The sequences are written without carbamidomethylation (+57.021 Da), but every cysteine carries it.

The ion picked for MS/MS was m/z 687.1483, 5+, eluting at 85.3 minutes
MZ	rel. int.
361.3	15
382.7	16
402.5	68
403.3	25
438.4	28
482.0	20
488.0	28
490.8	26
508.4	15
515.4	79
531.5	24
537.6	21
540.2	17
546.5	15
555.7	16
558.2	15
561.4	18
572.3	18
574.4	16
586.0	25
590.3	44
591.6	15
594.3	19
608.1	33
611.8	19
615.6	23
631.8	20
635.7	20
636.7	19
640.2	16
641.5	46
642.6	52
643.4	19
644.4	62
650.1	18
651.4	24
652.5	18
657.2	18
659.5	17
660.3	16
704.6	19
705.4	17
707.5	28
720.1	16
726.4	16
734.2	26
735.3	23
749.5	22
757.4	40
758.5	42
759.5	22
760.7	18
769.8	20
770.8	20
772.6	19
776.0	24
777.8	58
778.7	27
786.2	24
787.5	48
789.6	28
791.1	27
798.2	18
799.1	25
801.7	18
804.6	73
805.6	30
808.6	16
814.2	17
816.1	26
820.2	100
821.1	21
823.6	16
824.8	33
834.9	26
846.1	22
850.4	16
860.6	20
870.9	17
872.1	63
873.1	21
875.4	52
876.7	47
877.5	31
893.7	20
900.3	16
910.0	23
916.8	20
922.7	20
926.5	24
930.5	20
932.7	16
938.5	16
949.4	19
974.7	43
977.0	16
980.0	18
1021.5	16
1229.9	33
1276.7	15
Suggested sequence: NHGLVSVGESVEEAFYYIHNLVVACEIQVR (confident, 99%)
Modified residues: only the fixed ones | Elemental formula: C153H235N41O47S | Calculated monoisotopic mass: 3430.6980 Da | Mass error: +2.1 ppm | Bond coverage: 7 of 29 | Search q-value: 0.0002 | Precursor neutral mass: 3430.705 Da | Residues whose order the peaks leave open: N1-V7, G8-V22, Q28-R30
Annotation: y3 (402.5), y3 isotope (403.3), y4 (515.4), b6-H2O (590.3), y5 (644.4), b7 (707.5), b21 3+ or y6-NH3 (787.5), y6 (804.6), y6 isotope (805.6), b22 3+ (820.2), y7 (875.4), y8 (974.7), b22 2+ (1229.9)

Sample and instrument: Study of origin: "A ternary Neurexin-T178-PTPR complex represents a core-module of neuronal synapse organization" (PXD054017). Organisms in this study: Mus musculus and Rattus norvegicus. Conditions of this sample: material: brain membrane fraction; treatment: affinity purification with anti-NRX1-3; method: Orbitrap Elite, CID top10. Proteolysis: trypsin. Fragmentation type: CID. MS2 resolution: low (0.5 m/z tolerance).